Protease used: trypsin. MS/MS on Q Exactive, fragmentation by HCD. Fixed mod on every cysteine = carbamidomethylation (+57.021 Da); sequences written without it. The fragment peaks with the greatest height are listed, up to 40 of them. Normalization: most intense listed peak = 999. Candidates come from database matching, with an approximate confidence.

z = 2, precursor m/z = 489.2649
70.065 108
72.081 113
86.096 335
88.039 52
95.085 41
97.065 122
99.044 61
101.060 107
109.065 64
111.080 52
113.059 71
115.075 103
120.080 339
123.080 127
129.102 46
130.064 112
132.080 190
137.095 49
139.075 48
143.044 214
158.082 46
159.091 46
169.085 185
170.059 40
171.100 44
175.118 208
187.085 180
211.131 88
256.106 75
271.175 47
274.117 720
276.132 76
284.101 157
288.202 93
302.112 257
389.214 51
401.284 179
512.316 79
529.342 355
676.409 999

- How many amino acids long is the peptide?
  Residues: 7.

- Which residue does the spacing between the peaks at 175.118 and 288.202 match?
  The step is 113.084; leucine or isoleucine (L/I) has residue mass 113.084 and matches it.

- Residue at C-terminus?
  R (arginine).

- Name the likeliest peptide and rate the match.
  DWFQLLR - confident, 99%

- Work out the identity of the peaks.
  676.409: y5, 274.117: a2, 529.342: y4, 120.080: imm F, 86.096: imm L/I, 302.112: b2, 175.118: y1, 401.284: y3, 284.101: b2-H2O, 288.202: y2, 512.316: y4-NH3, 276.132: internal-FQ, 88.039: a1, 389.214: internal-FQL, 271.175: y2-NH3, 159.091: imm W

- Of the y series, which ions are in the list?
  y1, y2, y3, y4 and y5.